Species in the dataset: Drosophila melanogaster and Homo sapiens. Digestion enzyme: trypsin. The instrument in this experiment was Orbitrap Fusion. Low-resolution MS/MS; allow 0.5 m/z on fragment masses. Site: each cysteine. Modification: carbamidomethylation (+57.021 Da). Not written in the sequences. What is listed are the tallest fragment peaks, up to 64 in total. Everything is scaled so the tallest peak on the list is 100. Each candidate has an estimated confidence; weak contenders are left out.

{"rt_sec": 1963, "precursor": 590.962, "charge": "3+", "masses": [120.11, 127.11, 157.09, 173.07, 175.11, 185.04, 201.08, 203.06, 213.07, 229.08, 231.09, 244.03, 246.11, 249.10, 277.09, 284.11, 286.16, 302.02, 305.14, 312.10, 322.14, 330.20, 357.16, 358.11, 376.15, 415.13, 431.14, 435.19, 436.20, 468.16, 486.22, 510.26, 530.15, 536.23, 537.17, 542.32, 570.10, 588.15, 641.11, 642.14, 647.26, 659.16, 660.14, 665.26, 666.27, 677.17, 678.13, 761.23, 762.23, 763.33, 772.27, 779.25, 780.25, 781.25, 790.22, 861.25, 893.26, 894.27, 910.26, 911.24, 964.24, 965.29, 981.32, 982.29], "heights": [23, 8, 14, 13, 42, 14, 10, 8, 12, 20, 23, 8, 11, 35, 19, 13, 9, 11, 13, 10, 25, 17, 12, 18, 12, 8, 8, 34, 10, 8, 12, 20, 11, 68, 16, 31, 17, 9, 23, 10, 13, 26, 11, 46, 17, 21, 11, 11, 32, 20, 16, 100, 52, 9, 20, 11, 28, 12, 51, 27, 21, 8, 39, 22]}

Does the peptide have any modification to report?
Negative.

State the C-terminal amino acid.
R, arginine.

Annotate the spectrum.
y1 = 175.11; y2 = 322.14; y3 = 435.19; y4 = 536.23; y5 = 665.26; y6 = 779.25; y7 = 910.26; y8 = 981.32; b2 = 277.09; b3 = 376.15; b6 = 677.17; b7 = 790.22; b8 = 861.25; b8++ = 431.14; y1-H2O = 157.09; y5-H2O = 647.26; b3-H2O = 358.11; b5-H2O = 588.15; b6-H2O = 659.16; a2 = 249.10; imm(F) = 120.11; y3 isotope = 436.20; y4 isotope = 537.17; b6-H2O isotope = 660.14; y5 isotope = 666.27; b6 isotope = 678.13; y6 isotope = 780.25; y7 isotope = 911.24; y8 isotope = 982.29

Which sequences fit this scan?
EFVETALAMNETLFR
Confidence: 99%
Alternative assignments: none

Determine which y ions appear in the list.
y1, y2, y3, y4, y5, y6, y7 and y8.

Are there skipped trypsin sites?
Missed cleavages: none.